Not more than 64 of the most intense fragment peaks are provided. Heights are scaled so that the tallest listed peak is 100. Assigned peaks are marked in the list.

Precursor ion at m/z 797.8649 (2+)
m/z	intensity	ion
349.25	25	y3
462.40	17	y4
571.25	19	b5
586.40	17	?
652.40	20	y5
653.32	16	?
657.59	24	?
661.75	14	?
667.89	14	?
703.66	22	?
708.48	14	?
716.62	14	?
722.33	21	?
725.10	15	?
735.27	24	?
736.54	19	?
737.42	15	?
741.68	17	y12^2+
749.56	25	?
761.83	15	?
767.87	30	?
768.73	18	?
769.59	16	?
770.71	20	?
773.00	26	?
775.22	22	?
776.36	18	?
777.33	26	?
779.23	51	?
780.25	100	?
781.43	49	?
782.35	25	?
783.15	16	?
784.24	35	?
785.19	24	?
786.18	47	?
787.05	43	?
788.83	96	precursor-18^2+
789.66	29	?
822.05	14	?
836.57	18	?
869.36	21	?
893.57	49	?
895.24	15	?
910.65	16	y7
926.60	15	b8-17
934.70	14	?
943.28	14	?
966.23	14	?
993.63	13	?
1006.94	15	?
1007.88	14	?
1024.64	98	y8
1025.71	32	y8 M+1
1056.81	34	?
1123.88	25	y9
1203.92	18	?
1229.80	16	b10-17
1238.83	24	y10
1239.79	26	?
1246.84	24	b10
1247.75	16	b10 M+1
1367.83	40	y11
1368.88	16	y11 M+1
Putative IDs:
1) LNEDVNEEW(kyn)ISDK 0.90
PTMs: oxidation to kynurenine on W9
Elemental formula: C67H103N17O28
Theoretical neutral mass: 1593.7158 Da
Error: -0.4 ppm
Explained intensity: 31%
Bond coverage: 9 of 12
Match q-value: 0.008
Observed mass: 1593.715 Da
Residues whose order the peaks leave open: S11-K13

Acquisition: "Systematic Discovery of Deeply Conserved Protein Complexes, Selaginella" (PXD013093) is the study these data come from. Sample: Selaginella moellendorffii. Conditions of this sample: run type: fraction series; material: green tissue; extract: native protein extract, size exclusion chromatography; fraction: SEC fraction 05. Proteins were subjected to digestion with trypsin. Run on Orbitrap Fusion Lumos. Fragment masses are of low resolution, good to about 0.5 m/z.